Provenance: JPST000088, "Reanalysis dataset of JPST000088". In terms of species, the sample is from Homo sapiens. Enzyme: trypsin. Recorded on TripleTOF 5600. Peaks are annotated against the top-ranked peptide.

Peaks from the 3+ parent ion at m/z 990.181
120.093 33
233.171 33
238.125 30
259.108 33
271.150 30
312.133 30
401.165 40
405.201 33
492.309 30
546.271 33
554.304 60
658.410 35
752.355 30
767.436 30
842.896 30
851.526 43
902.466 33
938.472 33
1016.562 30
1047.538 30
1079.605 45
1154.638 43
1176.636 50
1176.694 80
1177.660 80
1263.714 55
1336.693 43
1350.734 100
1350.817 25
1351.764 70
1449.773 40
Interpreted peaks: 851.526 y7, 1079.605 y9, 1176.694 y10, 1263.714 y11, 1350.734 y12, 401.165 int SSPE
Hits:
- LFPSAAQVTFQEEAVSSPEVIFVAVFR - 60%
Measured neutral mass: 2967.521 Da